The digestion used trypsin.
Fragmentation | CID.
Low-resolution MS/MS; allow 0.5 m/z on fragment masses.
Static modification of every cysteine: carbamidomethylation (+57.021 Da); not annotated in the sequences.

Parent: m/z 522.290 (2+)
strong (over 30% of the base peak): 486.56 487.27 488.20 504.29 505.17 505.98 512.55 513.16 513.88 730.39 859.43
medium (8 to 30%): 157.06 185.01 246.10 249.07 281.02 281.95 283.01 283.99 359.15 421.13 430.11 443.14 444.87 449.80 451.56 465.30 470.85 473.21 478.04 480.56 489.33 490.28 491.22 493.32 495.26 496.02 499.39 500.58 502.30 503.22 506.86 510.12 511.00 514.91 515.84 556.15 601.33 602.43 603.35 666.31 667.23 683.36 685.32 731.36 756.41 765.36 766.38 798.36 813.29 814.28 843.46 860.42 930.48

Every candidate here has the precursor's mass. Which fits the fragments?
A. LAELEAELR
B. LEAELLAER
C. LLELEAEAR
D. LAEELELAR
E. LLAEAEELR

D: LAEELELAR.

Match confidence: 0.99
Peak identities: {"157.06": "a2 or y1-H2O", "185.01": "b2", "246.10": "y2", "359.15": "y3", "443.14": "b4", "488.20": "y4", "489.33": "y4 isotope", "513.16": "parent-H2O²⁺", "556.15": "b5", "601.33": "y5", "602.43": "y5 isotope", "667.23": "b6-H2O", "685.32": "b6", "730.39": "y6", "731.36": "y6 isotope", "798.36": "b7", "859.43": "y7", "860.42": "y7 isotope", "930.48": "y8"}